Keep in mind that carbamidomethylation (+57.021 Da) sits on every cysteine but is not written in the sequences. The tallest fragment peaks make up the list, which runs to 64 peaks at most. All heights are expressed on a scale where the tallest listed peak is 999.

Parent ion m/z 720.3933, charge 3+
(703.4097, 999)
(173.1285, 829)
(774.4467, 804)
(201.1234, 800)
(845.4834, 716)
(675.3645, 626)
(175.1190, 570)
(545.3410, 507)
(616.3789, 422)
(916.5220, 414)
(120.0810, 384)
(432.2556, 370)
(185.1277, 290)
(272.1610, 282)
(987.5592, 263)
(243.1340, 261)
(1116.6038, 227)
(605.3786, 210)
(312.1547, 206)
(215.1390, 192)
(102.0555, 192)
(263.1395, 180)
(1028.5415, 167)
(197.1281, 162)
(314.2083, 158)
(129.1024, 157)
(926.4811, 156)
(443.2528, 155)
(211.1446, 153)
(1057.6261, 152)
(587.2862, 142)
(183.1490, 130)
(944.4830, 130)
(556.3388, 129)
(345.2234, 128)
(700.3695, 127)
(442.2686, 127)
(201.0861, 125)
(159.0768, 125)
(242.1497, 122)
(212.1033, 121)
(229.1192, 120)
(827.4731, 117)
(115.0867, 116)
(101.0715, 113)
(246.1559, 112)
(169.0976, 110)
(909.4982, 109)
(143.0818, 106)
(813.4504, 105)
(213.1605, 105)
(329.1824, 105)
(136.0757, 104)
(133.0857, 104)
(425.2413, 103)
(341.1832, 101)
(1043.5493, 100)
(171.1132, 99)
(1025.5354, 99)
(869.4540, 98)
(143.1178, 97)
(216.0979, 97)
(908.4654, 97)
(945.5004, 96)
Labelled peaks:
* 175.1190 = y1 +R
* 246.1559 = y2 +A
* 345.2234 = y3 +V
* 432.2556 = y4 +S
* 545.3410 = y5 +I
* 616.3789 = y6 +A
* 703.4097 = y7 +S
* 774.4467 = y8 +A
* 845.4834 = y9 +A
* 916.5220 = y10 +A
* 987.5592 = y11 +A
* 1116.6038 = y12 +E
* 201.1234 = b2 +TV
* 314.2083 = b3 +L
* 443.2528 = b4 +E
* 556.3388 = b5 +L
* 827.4731 = y9-H2O
* 425.2413 = b4-H2O
* 869.4540 = b8-H2O
* 926.4811 = b9-H2O
* 173.1285 = a2
* 115.0867 = internal-AA-CO
* 143.0818 = internal-AA
* 143.1178 = internal-VA-CO
* 159.0768 = internal-TG
* 171.1132 = internal-VA
* 185.1277 = internal-AI
* 197.1281 = internal-LT-H2O
* 201.0861 = internal-EA
* 213.1605 = internal-VL
* 215.1390 = internal-LT
* 229.1192 = internal-VE
* 243.1340 = internal-LE
* 272.1610 = internal-SAI
* 102.0555 = imm(E)
Best hit: TVLELTETGVEAAAASAISVAR - high, 99%
Molecular formula: C92H159N25O34; Mass error: +4.6 ppm; Species: Homo sapiens

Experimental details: Sample origin: Homo sapiens. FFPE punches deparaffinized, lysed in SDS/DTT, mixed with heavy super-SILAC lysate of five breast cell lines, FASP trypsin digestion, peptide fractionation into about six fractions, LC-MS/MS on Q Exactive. Conditions of this sample: material: breast tumour tissue (FFPE) spiked with super-SILAC mix. Precursor fragmentation: HCD.